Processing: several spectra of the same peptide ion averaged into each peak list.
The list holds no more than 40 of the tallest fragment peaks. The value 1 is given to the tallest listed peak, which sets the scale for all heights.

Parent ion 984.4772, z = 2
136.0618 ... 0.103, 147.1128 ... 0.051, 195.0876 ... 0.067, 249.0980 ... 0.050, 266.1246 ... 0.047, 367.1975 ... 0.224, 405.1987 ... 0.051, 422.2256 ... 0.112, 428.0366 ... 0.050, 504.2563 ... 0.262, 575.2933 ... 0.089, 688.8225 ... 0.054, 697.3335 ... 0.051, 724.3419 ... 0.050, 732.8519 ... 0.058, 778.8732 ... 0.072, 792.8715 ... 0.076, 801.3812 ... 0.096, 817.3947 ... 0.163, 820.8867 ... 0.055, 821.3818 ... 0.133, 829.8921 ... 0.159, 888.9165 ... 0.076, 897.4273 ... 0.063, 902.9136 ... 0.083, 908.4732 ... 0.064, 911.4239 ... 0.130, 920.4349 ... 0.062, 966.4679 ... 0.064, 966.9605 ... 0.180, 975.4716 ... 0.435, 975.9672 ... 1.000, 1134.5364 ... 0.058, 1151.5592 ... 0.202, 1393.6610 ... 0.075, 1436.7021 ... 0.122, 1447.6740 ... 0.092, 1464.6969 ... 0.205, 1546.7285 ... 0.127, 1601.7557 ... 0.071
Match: QHRPFLEQDNQAHGYK 99%
Molecular formula: C86H126N28O26 | Matched intensity: 87%
Interpreted peaks:
136.0618 ... 0.103 [n/a], 147.1128 ... 0.051 [y1], 195.0876 ... 0.067 [int HG], 249.0980 ... 0.050 [b2-NH3], 266.1246 ... 0.047 [b2], 367.1975 ... 0.224 [y3], 405.1987 ... 0.051 [b3-NH3], 422.2256 ... 0.112 [b3], 428.0366 ... 0.050 [n/a], 504.2563 ... 0.262 [y4], 575.2933 ... 0.089 [y5], 688.8225 ... 0.054 [b11-NH3++], 697.3335 ... 0.051 [b11++], 724.3419 ... 0.050 [b12-NH3++], 732.8519 ... 0.058 [b12++], 778.8732 ... 0.072 [n/a], 792.8715 ... 0.076 [b13-NH3++], 801.3812 ... 0.096 [b13++], 817.3947 ... 0.163 [y7], 820.8867 ... 0.055 [b14-H2O++], 821.3818 ... 0.133 [b14-NH3++], 829.8921 ... 0.159 [b14++], 888.9165 ... 0.076 [n/a], 897.4273 ... 0.063 [n/a], 902.9136 ... 0.083 [b15-NH3++], 908.4732 ... 0.064 [b7], 911.4239 ... 0.130 [b15++], 920.4349 ... 0.062 [n/a], 966.4679 ... 0.064 [n/a], 966.9605 ... 0.180 [n/a], 975.4716 ... 0.435 [precursor-H2O++], 975.9672 ... 1.000 [precursor-NH3++], 1134.5364 ... 0.058 [b9-NH3], 1151.5592 ... 0.202 [b9], 1393.6610 ... 0.075 [b11], 1436.7021 ... 0.122 [a12], 1447.6740 ... 0.092 [b12-NH3], 1464.6969 ... 0.205 [b12], 1546.7285 ... 0.127 [y13], 1601.7557 ... 0.071 [b13]

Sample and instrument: Biological source: Escherichia coli. Peptide fragmentation: HCD.